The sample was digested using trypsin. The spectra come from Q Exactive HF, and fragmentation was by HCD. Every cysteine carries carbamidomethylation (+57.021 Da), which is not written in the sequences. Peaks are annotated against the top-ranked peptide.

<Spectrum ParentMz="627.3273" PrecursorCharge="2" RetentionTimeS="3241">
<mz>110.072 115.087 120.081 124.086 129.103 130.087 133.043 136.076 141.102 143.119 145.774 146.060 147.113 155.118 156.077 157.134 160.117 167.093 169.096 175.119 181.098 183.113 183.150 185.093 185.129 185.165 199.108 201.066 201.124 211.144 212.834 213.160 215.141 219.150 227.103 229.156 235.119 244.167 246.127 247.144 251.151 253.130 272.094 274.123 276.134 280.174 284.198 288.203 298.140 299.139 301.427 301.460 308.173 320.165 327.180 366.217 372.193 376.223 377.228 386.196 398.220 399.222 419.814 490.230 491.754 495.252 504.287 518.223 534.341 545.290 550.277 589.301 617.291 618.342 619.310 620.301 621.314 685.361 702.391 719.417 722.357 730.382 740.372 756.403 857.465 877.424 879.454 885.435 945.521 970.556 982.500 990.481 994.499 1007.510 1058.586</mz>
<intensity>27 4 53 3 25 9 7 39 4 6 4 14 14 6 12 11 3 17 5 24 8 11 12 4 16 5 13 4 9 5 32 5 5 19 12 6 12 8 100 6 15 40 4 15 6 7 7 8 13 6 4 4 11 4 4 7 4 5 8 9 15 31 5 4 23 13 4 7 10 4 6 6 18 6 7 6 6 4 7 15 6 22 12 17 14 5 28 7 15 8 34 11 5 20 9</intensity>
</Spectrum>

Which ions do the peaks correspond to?
175.12 = y1 +R, 288.20 = y2 +I, 534.34 = y4 +FV, 719.42 = y6 +GQ, 879.45 = y7 +C, 1007.51 = y8 +Q, 247.14 = b2 +VF, 702.39 = y6-NH3, 990.48 = y8-NH3, 219.15 = a2, 120.08 = immonium F, 133.04 = immonium C(cam)

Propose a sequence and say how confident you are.
VFQCGQFVIR
Conf.: 0.99